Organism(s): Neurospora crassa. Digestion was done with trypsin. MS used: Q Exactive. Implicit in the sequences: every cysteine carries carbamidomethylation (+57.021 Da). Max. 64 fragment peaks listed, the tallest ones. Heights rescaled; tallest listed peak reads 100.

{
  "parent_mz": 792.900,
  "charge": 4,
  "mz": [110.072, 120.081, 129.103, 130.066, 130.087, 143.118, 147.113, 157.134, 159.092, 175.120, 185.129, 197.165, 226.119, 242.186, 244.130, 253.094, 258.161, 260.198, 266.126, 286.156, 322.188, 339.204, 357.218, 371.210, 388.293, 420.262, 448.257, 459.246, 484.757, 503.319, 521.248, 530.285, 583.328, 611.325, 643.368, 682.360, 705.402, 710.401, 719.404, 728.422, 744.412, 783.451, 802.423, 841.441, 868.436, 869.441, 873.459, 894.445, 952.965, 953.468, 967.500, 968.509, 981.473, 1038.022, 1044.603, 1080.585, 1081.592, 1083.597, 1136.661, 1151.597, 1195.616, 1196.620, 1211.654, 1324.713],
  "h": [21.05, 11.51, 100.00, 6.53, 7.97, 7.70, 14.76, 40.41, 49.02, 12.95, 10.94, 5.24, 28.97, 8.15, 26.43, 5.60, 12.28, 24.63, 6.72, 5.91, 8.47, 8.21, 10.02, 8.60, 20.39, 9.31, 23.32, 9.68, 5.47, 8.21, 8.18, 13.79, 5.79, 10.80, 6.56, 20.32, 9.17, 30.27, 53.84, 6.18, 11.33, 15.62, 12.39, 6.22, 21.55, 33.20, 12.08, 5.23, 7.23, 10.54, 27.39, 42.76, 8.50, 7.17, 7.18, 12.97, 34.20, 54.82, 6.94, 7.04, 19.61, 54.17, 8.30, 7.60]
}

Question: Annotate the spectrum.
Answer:
mz,ion
110.072,immonium H
120.081,immonium F
157.134,a2
159.092,immonium W
175.120,y1
185.129,b2
322.188,y2
339.204,int. QPI
371.210,b3
459.246,y3
530.285,y4
643.368,y5
744.412,y6
802.423,y14 2+
873.459,y7
894.445,b8
952.965,y17 2+
953.468,y17 2+ isotope
981.473,b9
1038.022,y19 2+
1083.597,y9
1151.597,b11
1211.654,y10

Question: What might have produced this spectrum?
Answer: AIWVATHDSIGLGEDGPTHQPIETLAHFR (secure, 99%)

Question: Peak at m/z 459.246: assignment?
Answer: m/z 459.246 is labelled y3, which refers to the last 3 residues (HFR), charge 1+.

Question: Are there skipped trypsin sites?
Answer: No missed sites.